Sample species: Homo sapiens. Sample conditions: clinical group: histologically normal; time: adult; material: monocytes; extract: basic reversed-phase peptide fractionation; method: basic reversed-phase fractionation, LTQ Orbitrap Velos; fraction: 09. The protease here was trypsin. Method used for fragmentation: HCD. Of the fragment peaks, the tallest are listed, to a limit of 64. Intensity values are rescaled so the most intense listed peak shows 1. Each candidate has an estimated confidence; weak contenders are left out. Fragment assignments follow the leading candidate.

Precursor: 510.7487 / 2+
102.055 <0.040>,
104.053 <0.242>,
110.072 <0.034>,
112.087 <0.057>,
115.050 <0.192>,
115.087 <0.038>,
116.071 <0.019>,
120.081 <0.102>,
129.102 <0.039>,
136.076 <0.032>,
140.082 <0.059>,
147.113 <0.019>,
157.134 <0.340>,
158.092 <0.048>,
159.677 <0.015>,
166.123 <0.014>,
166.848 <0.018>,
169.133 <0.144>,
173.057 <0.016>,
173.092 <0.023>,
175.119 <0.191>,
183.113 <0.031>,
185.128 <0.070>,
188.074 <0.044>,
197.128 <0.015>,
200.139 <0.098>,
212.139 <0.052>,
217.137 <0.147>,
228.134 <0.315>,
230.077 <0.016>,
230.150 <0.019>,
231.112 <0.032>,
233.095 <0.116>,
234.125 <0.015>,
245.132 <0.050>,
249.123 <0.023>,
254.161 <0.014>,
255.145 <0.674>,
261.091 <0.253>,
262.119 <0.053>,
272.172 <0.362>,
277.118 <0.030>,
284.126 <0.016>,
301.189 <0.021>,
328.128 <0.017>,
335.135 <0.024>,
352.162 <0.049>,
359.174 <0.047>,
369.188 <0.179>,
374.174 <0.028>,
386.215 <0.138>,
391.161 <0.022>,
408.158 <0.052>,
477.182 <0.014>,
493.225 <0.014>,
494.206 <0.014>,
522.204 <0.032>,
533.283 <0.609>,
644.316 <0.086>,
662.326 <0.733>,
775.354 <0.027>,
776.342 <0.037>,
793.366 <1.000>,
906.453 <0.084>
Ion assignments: 102.06 -> Imm-E; 104.05 -> Imm-M; 112.09 -> Imm-R-NH3; 115.05 -> b1; 120.08 -> Imm-F; 158.09 -> y1-NH3; 175.12 -> y1; 200.14 -> a2; 217.14 -> internal-IM-CO; 228.13 -> b2; 233.10 -> internal-ME-CO; 234.13 -> internal-FN-CO; 245.13 -> internal-IM; 249.12 -> internal-EF-CO; 254.16 -> y2-H2O; 255.15 -> y2-NH3; 261.09 -> internal-ME; 262.12 -> internal-FN; 272.17 -> y2; 277.12 -> internal-EF; 359.17 -> b3; 369.19 -> y3-NH3; 374.17 -> internal-IME; 386.22 -> y3; 391.16 -> internal-EFN; 408.16 -> internal-MEF; 522.20 -> internal-MEFN; 533.28 -> y4; 644.32 -> y5-H2O; 662.33 -> y5; 775.35 -> y6-H2O; 776.34 -> y6-NH3; 793.37 -> y6; 906.45 -> y7
Proposed peptide: [+43.0058]-AIMEFNPR, probability 99%
Modifications: carbamylation on the N-terminus; Formula: C44H69N13O13S; Precursor mass error: -2.9 ppm; Share of listed intensity explained: 83%; Bonds covered: 7 of 7; Neutral mass: 1019.483 Da; Order not shown by the fragments: none